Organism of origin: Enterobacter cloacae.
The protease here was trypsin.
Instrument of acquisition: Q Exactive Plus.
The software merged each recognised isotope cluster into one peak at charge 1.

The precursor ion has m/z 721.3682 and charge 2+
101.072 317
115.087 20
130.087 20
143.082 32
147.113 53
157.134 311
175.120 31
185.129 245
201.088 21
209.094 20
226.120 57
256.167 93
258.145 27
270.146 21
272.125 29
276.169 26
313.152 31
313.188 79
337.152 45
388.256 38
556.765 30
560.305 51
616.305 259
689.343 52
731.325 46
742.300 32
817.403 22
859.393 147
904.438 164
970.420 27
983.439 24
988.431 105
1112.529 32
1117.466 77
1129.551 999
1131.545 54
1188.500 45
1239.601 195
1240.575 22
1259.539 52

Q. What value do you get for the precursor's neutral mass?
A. The neutral mass is 1440.722 Da, from (m/z − 1.00728) × 2.

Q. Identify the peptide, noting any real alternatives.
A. AIQPQSQEGDLQK (confident)

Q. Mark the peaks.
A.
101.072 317 Imm-Q
115.087 20 n/a
130.087 20 y1-NH3
143.082 32 n/a
147.113 53 y1
157.134 311 a2
175.120 31 n/a
185.129 245 b2
201.088 21 n/a
209.094 20 n/a
226.120 57 int(QP)
256.167 93 n/a
258.145 27 y2-NH3
270.146 21 n/a
272.125 29 n/a
276.169 26 n/a
313.152 31 int(PQS)
313.188 79 b3
337.152 45 n/a
388.256 38 y3
556.765 30 y10-NH3++
560.305 51 y5
616.305 259 n/a
689.343 52 y6
731.325 46 n/a
742.300 32 n/a
817.403 22 y7
859.393 147 n/a
904.438 164 y8
970.420 27 n/a
983.439 24 n/a
988.431 105 n/a
1112.529 32 y10-NH3
1117.466 77 n/a
1129.551 999 y10
1131.545 54 n/a
1188.500 45 n/a
1239.601 195 y11-H2O
1240.575 22 y11-NH3
1259.539 52 n/a

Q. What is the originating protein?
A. Trehalose-6-phosphate synthase (P3S46_02610, A0AAW6NHX9), residues 226 to 238; the same sequence is also encoded elsewhere (other genes: 1).